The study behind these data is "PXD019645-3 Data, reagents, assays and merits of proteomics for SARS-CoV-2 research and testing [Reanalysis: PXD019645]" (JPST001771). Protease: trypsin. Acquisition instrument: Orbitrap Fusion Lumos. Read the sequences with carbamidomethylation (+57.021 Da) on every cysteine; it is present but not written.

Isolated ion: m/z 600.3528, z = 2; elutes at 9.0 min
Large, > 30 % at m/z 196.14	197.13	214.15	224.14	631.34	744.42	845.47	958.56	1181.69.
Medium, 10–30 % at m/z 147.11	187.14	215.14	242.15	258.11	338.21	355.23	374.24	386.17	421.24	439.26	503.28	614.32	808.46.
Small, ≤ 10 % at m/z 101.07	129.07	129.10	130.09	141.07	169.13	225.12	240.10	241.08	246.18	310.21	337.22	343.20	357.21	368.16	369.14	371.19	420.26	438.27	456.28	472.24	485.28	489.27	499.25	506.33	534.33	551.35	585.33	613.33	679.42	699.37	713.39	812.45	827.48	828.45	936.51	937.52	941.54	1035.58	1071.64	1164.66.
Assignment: QLITLQEQVK
Confidence in the match: secure, 99%
Elemental formula: C53H94N14O17
Calculated mass: 1198.6921 Da
Error: -0.9 ppm
Matched intensity: 79%
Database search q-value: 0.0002
Observed mass: 1198.691 Da
Order not shown by the fragments: none
Fragment ions: 101.07 -> a1, 129.10 -> y1-H2O, 130.09 -> y1-NH3, 147.11 -> y1, 187.14 -> internal IT-CO, 197.13 -> internal IT-H2O, 214.15 -> a2, 215.14 -> internal IT, 224.14 -> b2-H2O, 225.12 -> b2-NH3, 240.10 -> internal QE-H2O, 242.15 -> b2, 246.18 -> y2, 258.11 -> internal QE, 337.22 -> b3-H2O, 338.21 -> b3-NH3, 343.20 -> internal TLQ, 355.23 -> b3, 357.21 -> y3-NH3, 368.16 -> internal QEQ-H2O, 371.19 -> internal LQE, 374.24 -> y3, 386.17 -> internal QEQ, 438.27 -> b4-H2O, 439.26 -> b4-NH3, 456.28 -> b4, 472.24 -> internal TLQE, 499.25 -> internal LQEQ, 503.28 -> y4, 551.35 -> b5-H2O, 613.33 -> y5-H2O, 614.32 -> y5-NH3, 631.34 -> y5, 679.42 -> b6-H2O, 744.42 -> y6, 808.46 -> b7-H2O, 828.45 -> y7-NH3, 845.47 -> y7, 936.51 -> b8-H2O, 941.54 -> y8-NH3, 958.56 -> y8, 1035.58 -> b9-H2O, 1071.64 -> y9